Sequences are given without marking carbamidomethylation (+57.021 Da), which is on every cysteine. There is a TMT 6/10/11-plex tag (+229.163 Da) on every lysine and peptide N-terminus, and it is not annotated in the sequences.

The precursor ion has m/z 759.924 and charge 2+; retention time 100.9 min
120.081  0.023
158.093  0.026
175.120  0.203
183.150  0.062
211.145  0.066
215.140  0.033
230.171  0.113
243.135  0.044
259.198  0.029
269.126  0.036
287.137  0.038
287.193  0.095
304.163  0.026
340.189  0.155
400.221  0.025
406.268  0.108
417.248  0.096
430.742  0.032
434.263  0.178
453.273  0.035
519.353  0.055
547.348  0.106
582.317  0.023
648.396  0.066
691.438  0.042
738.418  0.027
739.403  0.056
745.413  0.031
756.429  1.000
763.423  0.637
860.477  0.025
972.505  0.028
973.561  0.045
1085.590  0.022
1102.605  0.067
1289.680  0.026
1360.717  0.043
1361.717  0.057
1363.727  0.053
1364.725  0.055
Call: GFITDPLEIER, probability 99%
Elemental formula: C66[13C]4H112N15[15N]O21
Monoisotopic mass: 1517.8292 Da
Matched intensity: 91%
Bonds covered: 10 of 10
Measured neutral mass: 1517.833 Da
Stretches of unproven order: none
Fragment ions: 175.120: y1 +R; 304.163: y2 +E; 417.248: y3 +I; 756.429: y6 +PLE; 972.505: y8 +TD; 1085.590: y9 +I; 287.193: b1 +G; 434.263: b2 +F; 547.348: b3 +I; 648.396: b4 +T; 763.423: b5 +D; 860.477: b6 +P; 973.561: b7 +L; 1102.605: b8 +E; 158.093: y1-NH3; 287.137: y2-NH3; 400.221: y3-NH3; 738.418: y6-H2O; 739.403: y6-NH3; 745.413: b5-H2O; 259.198: a1; 406.268: a2; 519.353: a3; 183.150: PL-CO internal; 211.145: PL internal; 215.140: IT internal; 243.135: LE internal; 340.189: PLE internal; 453.273: PLEI internal; 582.317: PLEIE internal; 120.081: imm(F); 230.171: whole tag

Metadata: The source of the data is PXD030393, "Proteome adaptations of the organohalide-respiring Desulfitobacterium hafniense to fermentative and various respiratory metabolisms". The analysed material came from Desulfitobacterium hafniense DCB-2. Experimental condition: strain: DCB-2; material: cells; extract: OFF-Gel peptide fraction; fraction: 01. Enzyme: trypsin. Acquisition: HCD on Orbitrap Fusion Lumos.